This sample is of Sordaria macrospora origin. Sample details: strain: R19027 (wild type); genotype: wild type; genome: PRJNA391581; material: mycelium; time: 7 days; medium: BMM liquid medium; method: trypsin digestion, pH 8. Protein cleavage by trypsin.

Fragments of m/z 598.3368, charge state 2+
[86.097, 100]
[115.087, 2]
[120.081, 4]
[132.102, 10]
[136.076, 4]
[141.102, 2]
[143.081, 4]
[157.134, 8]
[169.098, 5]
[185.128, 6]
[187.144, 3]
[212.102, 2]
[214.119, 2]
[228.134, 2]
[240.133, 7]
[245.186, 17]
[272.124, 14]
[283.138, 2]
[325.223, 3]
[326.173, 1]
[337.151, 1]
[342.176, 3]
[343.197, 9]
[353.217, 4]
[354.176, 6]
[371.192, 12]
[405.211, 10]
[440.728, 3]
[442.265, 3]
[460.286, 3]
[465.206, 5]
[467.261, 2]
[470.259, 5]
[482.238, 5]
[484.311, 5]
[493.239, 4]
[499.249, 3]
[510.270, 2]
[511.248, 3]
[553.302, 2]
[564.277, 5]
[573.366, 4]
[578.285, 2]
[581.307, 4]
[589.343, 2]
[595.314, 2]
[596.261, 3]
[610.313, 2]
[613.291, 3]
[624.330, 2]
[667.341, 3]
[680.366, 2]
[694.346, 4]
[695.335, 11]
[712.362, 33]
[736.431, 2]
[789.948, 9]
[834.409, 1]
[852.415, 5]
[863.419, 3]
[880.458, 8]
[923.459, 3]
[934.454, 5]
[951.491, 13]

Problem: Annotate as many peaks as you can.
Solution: y1 (132.102) | y2 (245.186) | y5 (484.311) | b3 (272.124) | b4 (371.192) | b5 (470.259) | b8 (712.362) | b10 (880.458) | b11 (951.491) | b8-H2O (694.346) | b8-NH3 (695.335) | b10-NH3 (863.419) | b11-NH3 (934.454) | a4 (343.197) | a5 (442.265) | AA-CO internal (115.087) | PA-CO internal (141.102) | AA internal (143.081) | AI-CO internal (157.134) | PA internal (169.098) | AI internal (185.128) | NP internal (212.102) | VGA internal (228.134) | PAA internal (240.133) | ANP internal (283.138) | VGAN internal (342.176) | PAAI internal (353.217) | ANPA internal (354.176) | imm L/I (86.097)

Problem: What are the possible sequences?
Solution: VGDVVGANPAAIL (0.99)

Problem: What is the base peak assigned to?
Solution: m/z 86.097 corresponds to imm L/I, i.e. the immonium ion of leucine or isoleucine.

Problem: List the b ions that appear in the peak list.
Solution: b3, b4, b5, b8, b10 and b11.

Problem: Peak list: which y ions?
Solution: y1, y2 and y5.